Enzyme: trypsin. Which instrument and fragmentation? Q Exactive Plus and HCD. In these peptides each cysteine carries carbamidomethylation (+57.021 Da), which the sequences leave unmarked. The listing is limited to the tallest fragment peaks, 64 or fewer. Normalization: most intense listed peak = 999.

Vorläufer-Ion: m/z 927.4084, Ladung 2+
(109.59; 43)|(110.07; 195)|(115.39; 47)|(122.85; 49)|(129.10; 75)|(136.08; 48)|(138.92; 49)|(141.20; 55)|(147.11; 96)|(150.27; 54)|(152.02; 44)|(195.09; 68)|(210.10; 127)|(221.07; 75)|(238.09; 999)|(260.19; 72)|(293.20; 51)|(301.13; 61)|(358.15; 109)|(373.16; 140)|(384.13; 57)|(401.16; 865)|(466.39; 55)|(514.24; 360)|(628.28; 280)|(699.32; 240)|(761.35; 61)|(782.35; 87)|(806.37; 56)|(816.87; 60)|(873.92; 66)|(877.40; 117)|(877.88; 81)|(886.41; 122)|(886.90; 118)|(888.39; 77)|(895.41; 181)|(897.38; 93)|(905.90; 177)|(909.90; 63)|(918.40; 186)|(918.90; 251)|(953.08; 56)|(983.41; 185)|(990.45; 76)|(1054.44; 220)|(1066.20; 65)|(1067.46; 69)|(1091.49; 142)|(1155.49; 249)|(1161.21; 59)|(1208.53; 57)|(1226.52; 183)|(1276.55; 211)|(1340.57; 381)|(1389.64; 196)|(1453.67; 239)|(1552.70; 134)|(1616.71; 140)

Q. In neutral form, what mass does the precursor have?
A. The expression (m/z − 1.00728) × 2 evaluates to 1852.802 Da.

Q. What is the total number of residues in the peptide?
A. Number of residues: 16.

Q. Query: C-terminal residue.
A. Residue: lysine (K).

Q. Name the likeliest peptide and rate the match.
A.
1. [Carbamyl]-GHYLNATAGTCEEM[Oxidation]LK, probability 90%

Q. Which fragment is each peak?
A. 238.09 b2 | 401.16 b3 | 1340.57 y12 | 514.24 b4 | 628.28 b5 | 918.90 precursor-NH3^2+ | 1155.49 y10 | 699.32 b6 | 1453.67 y13 | 1054.44 y9 | 110.07 immonium H | 918.40 precursor-H2O^2+ | 983.41 y8 | 1226.52 y11 | 895.41 precursor-CH4SO^2+ | 373.16 a3 | 1616.71 y14 | 210.10 a2 | 877.40 y15^2+ | 147.11 y1 | 782.35 b7-H2O | 990.45 y9-CH4SO | 129.10 y1-H2O | 260.19 y2 | 761.35 y6-CH4SO | 301.13 internal HY | 1208.53 y11-H2O | 136.08 immonium Y